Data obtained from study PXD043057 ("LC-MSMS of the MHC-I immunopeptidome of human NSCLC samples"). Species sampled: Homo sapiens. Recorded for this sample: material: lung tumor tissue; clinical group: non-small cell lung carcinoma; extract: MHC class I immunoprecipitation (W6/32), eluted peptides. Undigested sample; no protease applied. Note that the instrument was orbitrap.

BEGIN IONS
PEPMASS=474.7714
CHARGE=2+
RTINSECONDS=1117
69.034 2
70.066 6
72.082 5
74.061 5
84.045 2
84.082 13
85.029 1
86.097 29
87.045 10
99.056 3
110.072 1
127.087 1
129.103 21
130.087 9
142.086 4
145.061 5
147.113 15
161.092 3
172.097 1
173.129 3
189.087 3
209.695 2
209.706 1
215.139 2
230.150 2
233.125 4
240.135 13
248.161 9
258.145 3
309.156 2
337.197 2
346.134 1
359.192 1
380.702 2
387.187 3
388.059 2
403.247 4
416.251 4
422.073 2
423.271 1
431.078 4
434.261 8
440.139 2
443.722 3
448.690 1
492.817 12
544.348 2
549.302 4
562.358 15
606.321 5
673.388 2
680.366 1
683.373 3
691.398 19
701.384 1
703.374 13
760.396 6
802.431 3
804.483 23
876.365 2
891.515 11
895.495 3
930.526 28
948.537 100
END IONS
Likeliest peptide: GSLEKSVTK
Assignment confidence: very high
Modifications: none
Formula: C40H73N11O15
Precursor mass error: -0.5 ppm
Cleavages seen: 7 of 8
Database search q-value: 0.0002
From protein: Integrator complex subunit 4 (INTS4, Q96HW7)
Protein's organism: Homo sapiens
Ions assigned: 72.082 [immonium V], 74.061 [immonium T], 84.045 [immonium E-18], 84.082 [immonium K-17], 86.097 [immonium L/I], 129.103 [y1-18], 130.087 [y1-17], 145.061 [b2], 147.113 [y1], 230.150 [a3], 240.135 [b3-18], 248.161 [y2], 258.145 [b3], 337.197 [y6-18^2], 359.192 [a4], 387.187 [b4], 416.251 [y4-18], 434.261 [y4], 544.348 [y5-18], 562.358 [y5], 673.388 [y6-18], 683.373 [b7-18], 691.398 [y6], 701.384 [b7], 802.431 [b8], 804.483 [y7], 891.515 [y8], 948.537 [prec]